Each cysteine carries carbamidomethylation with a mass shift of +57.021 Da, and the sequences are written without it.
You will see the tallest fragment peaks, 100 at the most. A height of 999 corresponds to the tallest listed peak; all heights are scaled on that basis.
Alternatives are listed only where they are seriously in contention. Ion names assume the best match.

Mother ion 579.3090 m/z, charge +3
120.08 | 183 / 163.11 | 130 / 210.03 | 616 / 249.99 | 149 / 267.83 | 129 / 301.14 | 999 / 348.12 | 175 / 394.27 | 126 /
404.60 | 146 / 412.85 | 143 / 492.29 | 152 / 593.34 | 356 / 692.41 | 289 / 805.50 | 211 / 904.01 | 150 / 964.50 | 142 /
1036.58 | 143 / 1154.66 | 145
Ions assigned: 492.29 -> y4, 593.34 -> y5, 692.41 -> y6, 805.50 -> y7, 348.12 -> b3, 120.08 -> Imm-F
Top candidate: TDMLASSPQLVTAVFR 0.90
Error: +4.4 ppm; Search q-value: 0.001; Neutral mass: 1734.905 Da; Residues whose order the peaks leave open: T1-M3, L4-Q9, A13-R16

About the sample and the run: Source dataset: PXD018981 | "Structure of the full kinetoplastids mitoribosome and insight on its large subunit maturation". Species in the dataset: Leishmania tarentolae and Trypanosoma cruzi cruzi. Cleavage enzyme: trypsin. Which instrument? Q Exactive.